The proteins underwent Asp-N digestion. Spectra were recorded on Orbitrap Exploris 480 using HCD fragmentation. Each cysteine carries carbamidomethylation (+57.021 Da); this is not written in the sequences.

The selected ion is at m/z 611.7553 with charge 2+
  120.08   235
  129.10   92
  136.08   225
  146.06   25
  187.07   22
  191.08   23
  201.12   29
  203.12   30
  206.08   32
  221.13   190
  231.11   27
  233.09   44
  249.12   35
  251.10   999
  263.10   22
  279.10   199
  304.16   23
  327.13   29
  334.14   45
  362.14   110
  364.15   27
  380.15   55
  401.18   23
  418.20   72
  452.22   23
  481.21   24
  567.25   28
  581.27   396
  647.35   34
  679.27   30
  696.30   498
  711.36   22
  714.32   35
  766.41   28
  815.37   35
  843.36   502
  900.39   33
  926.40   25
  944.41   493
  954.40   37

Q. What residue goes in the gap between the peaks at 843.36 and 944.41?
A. The step is 101.05; threonine (T) has residue mass 101.05 and matches it.

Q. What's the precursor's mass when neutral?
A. That works out to 1221.496 Da: (m/z − 1.00728) × 2.

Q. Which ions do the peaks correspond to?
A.
| m/z | ion |
|---|---|
| 120.08 | immonium F |
| 136.08 | immonium Y |
| 221.13 | int TF-CO |
| 231.11 | int TF-H2O |
| 249.12 | int TF |
| 251.10 | a2+ |
| 263.10 | int FD |
| 279.10 | b2+ |
| 304.16 | y2+ |
| 362.14 | b3-H2O+ |
| 364.15 | int TFD |
| 380.15 | b3+ |
| 401.18 | y3-NH3+ |
| 418.20 | y3+ |
| 581.27 | y4+ |
| 679.27 | y5-NH3+ |
| 696.30 | y5+ |
| 843.36 | y6+ |
| 926.40 | y7-H2O+ |
| 944.41 | y7+ |

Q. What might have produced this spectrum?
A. DYTFDYNRE (99%)

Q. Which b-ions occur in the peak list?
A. b2 and b3.